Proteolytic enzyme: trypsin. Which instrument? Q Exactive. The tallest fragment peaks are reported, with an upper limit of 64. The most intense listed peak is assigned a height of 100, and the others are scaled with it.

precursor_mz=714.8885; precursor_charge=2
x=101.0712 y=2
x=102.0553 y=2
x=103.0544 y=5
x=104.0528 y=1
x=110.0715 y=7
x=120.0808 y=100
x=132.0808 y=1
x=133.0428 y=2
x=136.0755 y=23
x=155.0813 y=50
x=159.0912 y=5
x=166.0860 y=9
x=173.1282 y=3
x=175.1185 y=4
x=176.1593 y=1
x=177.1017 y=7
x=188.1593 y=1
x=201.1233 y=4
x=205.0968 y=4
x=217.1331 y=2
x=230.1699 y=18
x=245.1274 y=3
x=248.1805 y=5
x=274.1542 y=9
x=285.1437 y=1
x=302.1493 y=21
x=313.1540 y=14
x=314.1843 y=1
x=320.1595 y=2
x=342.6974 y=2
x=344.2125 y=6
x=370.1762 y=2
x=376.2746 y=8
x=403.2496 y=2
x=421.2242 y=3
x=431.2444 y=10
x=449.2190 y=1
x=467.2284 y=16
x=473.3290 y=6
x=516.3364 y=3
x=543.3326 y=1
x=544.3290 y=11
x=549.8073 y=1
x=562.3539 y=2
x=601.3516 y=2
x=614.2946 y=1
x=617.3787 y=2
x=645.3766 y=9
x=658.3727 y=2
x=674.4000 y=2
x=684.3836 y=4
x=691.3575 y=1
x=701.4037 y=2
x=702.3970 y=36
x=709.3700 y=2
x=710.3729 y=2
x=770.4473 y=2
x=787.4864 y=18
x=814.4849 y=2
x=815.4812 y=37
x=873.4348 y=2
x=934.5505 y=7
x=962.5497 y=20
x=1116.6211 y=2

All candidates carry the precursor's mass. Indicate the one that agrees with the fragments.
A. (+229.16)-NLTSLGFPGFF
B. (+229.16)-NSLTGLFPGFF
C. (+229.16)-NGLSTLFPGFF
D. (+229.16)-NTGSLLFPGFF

B, i.e. (+229.16)-NSLTGLFPGFF. b and y ions matched: 10 for A, 13 for B, 11 for C and 10 for D.

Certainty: 99%
Ion assignments: 120.0808 immonium F, 155.0813 internal PG, 166.0860 y1, 173.1282 internal SL-CO, 177.1017 internal GF-CO, 201.1233 internal SL, 205.0968 internal GF, 217.1331 internal FP-CO, 230.1699 intact tag, 245.1274 internal FP, 302.1493 internal FPG, 313.1540 y2, 344.2125 b1, 370.1762 y3, 403.2496 a2, 431.2444 b2, 449.2190 y4-H2O, 467.2284 y4, 516.3364 a3, 544.3290 b3, 614.2946 y5, 617.3787 a4, 645.3766 b4, 674.4000 a5, 684.3836 b5-H2O, 702.3970 b5, 787.4864 a6, 815.4812 b6, 934.5505 a7, 962.5497 b7, 1116.6211 b9